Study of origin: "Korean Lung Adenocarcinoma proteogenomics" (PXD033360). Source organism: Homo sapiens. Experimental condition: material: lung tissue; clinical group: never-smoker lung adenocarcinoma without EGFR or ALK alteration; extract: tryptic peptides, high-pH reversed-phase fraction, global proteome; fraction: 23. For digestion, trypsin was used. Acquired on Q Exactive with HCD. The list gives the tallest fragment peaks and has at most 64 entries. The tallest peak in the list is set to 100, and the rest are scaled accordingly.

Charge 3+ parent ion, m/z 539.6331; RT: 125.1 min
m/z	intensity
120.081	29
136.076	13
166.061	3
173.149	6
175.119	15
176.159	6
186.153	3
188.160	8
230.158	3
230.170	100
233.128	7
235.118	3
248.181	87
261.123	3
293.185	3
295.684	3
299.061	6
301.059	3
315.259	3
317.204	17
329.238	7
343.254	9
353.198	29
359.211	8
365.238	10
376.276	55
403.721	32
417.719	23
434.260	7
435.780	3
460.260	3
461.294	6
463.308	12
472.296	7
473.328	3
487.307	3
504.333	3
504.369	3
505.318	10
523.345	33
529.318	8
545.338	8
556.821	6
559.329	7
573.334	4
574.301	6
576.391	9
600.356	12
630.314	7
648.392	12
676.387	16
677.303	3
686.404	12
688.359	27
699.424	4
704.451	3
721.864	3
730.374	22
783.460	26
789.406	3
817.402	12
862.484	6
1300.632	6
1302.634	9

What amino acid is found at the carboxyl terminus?
The residue is lysine (K).

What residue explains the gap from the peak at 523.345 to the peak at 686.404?
For a gap of 163.059, the match is tyrosine (Y), with residue mass 163.063.

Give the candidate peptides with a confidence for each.
(tmt)-GFRDEPYFK(tmt)
Match confidence: 99%

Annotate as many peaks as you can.
376.276 (y1), 523.345 (y2), 686.404 (y3), 783.460 (y4), 434.260 (b2), 295.684 (b3++), 353.198 (b4++), 417.719 (b5++), 573.334 (b3-NH3), 688.359 (b4-NH3), 817.402 (b5-NH3), 120.081 (imm F), 136.076 (imm Y), 230.170 (cleaved tag)
Likely also present: (tmt)-LEGFHTQISK(tmt), charge 3, m/z 539.98; its peaks: 463.308 (y2), 472.296 (b2), 529.318 (b3), 576.391 (y3), 676.387 (b4), 704.451 (y4)